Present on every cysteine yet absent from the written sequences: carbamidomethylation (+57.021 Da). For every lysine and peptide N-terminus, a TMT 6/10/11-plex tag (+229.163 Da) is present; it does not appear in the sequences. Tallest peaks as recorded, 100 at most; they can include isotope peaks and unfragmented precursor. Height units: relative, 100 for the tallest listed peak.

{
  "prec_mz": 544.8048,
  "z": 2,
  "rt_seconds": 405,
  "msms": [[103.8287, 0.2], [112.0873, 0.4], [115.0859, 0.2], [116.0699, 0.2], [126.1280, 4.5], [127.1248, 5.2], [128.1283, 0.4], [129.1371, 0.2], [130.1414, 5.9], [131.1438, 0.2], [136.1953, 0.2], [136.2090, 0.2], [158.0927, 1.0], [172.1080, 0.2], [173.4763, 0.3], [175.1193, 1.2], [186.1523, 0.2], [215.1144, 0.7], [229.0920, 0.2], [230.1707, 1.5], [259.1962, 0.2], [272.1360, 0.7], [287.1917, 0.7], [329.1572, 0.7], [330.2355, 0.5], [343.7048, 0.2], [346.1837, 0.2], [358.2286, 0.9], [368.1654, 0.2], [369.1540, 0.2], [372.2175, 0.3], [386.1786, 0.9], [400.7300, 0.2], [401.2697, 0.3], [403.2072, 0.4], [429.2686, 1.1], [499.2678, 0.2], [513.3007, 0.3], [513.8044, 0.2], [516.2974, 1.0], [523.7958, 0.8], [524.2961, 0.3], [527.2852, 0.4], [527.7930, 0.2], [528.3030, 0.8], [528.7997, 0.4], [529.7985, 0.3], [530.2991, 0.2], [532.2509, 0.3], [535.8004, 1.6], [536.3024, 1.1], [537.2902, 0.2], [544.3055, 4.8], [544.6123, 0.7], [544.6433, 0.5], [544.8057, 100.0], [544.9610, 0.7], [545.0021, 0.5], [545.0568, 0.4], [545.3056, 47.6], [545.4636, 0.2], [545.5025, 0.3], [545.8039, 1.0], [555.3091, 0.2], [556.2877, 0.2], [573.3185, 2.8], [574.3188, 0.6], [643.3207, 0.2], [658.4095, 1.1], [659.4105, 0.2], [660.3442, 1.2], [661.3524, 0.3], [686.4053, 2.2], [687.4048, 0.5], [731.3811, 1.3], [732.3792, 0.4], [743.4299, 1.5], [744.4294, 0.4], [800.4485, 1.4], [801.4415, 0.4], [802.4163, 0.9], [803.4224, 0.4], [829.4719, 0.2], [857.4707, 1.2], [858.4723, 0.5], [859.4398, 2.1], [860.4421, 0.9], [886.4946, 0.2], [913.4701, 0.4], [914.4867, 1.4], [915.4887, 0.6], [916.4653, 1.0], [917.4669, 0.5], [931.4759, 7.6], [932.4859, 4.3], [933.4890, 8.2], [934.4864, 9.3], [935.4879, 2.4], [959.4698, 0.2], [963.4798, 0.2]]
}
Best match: GAASGLGGGGR, 99%
Modifications: only the fixed ones
Calculated monoisotopic mass: 1087.5937 Da
Error: +1.2 ppm
Intensity explained: 60%
Bond coverage: 10 of 10
Protein: CUB domain-containing protein (CHLRE_02g094600v5, A0A2K3E1H0)
Location: 2341-2351
Species: Chlamydomonas reinhardtii
Order not shown by the fragments: none
Identified fragments: 112.09 is R-NH3 immonium | 126.13 is tag reporter | 127.12 is tag reporter | 128.13 is tag reporter | 129.14 is tag reporter | 130.14 is tag reporter | 131.14 is tag reporter | 158.09 is y1-NH3 | 175.12 is y1 | 215.11 is y2-NH3 | 229.09 is int(GGGG) | 230.17 is whole tag | 259.20 is a1 | 272.14 is y3-NH3 | 287.19 is b1 | 329.16 is y4-NH3 | 330.24 is a2 | 346.18 is y4 | 358.23 is b2 | 386.18 is y5-NH3 | 401.27 is a3 | 403.21 is y5 | 429.27 is b3 | 499.27 is y6-NH3 | 516.30 is b4 | 535.80 is p-H2O++ | 536.30 is p-H2O++ 13C | 544.81 is p++ | 555.31 is b5-H2O | 556.29 is y7-NH3 | 573.32 is b5 | 574.32 is b5 13C | 643.32 is y8-NH3 | 658.41 is a6 | 659.41 is a6 13C | 660.34 is y8 | 661.35 is y8 13C | 686.41 is b6 | 687.40 is b6 13C | 731.38 is y9 | 732.38 is y9 13C | 743.43 is b7 | 744.43 is b7 13C | 800.45 is b8 | 802.42 is y10 | 803.42 is y10 13C | 829.47 is a9 | 857.47 is b9 | 858.47 is b9 13C | 886.49 is a10 | 914.49 is b10 | 915.49 is b10 13C

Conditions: Sample organism: Chlamydomonas reinhardtii. Conditions of this sample: material: extracellular vesicles from culture medium. The proteins had been digested by trypsin. Instrument: Orbitrap Fusion, HCD.